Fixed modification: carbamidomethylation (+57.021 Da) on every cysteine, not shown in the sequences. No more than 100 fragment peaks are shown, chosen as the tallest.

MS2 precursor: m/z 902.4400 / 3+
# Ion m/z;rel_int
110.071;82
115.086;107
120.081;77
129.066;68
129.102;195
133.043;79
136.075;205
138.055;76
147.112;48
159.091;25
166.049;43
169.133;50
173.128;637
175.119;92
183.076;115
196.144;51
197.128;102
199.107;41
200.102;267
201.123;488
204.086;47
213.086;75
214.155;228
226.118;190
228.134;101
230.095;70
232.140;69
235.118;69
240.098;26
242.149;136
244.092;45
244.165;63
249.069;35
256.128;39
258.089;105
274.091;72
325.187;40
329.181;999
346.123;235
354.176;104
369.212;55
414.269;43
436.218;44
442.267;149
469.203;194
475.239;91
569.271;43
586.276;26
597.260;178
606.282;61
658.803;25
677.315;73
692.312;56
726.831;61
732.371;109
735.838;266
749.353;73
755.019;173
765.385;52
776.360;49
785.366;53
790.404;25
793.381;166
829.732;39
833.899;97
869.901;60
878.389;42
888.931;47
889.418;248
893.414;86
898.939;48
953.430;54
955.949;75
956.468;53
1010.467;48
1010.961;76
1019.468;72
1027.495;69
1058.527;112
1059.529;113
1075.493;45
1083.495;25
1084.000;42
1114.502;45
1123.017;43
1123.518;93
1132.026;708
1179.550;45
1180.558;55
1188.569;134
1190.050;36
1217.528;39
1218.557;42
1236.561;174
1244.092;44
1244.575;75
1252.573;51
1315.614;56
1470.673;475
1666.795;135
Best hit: TVQLPQQDQPVPHGTQCLAMGWGR selected as M+1
Est. probability: 90%
Modified residues: only the fixed ones
Calculated mass: 2703.3010 Da
Intensity explained: 65%
Source protein: Myeloblastin (PRTN3, P24158)
Residues: 136-159
Measured neutral mass: 2704.298 Da (M+1 peak)
Order taken from the database: T1-V2, Q7-Q9, P12-H13, T15-C17, G21-W22
Annotated peaks:
329.181,b3
1132.026,y20^2
173.128,a2
201.123,b2
1470.673,y13
735.838,y13^2
889.418,y16-NH3^2
214.155,QL-CO internal
469.203,PQQD internal
226.118,PQ internal
597.260,PQQDQ internal
1236.561,y11
442.267,b4
242.149,QL internal
1666.795,y15
1188.569,y21^2
354.176,PQQ internal
197.128,PV internal
228.134,VQ internal
833.899,y15^2
1123.518,y20-NH3^2
175.119,y1
475.239,y4
110.071,Imm-H
133.043,Imm-C(cam)
1010.961,y18-NH3^2
677.315,y6
1019.468,y18^2
235.118,PH internal
232.140,y2
726.831,y13-H2O^2
606.282,y5
1180.558,y10+i
785.366,y14^2
169.133,PV-CO internal
776.360,y14-H2O^2
1010.467,y18-H2O^2
888.931,y16-H2O^2
1179.550,y10
244.092,QD internal
1244.092,y22-NH3^2
414.269,a4
1123.017,y20-H2O^2
1218.557,y11-H2O
1084.000,y19^2+i
325.187,QPV internal
790.404,y7
159.091,Imm-W
1083.495,y19^2

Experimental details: Material from Homo sapiens was analysed. Conditions of this sample: material: urine; clinical group: healthy; extract: protein fraction (ultrafiltration retentate, digested); fraction: fraction 6; method: LC-MS/MS, Q Exactive. Ion dissociation was performed by HCD.